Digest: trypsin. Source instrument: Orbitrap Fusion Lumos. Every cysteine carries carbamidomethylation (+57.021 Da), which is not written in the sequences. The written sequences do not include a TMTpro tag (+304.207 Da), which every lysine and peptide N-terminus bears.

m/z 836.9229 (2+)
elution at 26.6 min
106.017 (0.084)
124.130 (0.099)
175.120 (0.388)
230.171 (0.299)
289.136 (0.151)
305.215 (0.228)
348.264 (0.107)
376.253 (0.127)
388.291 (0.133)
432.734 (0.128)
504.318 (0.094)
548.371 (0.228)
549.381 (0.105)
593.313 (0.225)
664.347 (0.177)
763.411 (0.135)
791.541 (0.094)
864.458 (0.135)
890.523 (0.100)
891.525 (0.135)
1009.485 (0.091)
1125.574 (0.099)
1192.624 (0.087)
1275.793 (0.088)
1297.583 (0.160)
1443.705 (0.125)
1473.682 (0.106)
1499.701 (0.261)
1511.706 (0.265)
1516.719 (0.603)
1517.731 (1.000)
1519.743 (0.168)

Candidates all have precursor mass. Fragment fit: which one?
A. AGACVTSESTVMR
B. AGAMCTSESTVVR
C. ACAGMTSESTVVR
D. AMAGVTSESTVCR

Answer: A
Match counts for b and y ions: 9 for A, 4 for B, 5 for C and 3 for D.

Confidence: 99%
What each peak is:
175.12	y1
289.14	y2-17
305.22	whole tag
376.25	b1
504.32	b3
593.31	y5
664.35	b4
763.41	b5
864.46	b6
1009.49	y9
1297.58	y12